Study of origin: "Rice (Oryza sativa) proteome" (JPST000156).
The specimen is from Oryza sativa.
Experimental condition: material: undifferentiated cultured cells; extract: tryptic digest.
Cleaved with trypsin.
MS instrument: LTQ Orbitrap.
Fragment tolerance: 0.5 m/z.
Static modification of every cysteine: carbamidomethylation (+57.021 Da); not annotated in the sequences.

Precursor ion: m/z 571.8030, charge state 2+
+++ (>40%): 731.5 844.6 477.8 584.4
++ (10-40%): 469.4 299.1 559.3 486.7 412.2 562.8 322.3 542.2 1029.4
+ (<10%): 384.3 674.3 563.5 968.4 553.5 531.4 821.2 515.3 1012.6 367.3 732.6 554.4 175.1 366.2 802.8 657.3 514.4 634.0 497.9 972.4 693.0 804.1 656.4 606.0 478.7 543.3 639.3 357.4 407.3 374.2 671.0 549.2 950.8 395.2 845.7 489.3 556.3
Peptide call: LGQLFDFFR
P(correct): 0.99
Competing matches: -
Modifications: none; Calculated monoisotopic mass: 1141.5920 Da; Precursor mass error: -0.5 ppm; Backbone bonds with an ion: 8 of 8; Observed mass: 1141.591 Da
Assignments: 731.5 y5+; 844.6 y6+; 477.8 y7-H2O++; 584.4 y4+; 469.4 y3+; 299.1 b3+; 559.3 b5+; 486.7 y7++; 412.2 b4+; 562.8 prec-H2O++; 322.3 y2+; 542.2 b5-NH3+; 1029.4 y8+; 384.3 a4+; 674.3 b6+; 968.4 b8+; 531.4 a5+; 821.2 b7+; 515.3 y8++; 1012.6 y8-NH3+; 732.6 y5+ iso1; 175.1 y1+; 366.2 y5++; 657.3 b6-NH3+; 543.3 b5-NH3+ iso1; 845.7 y6+ iso1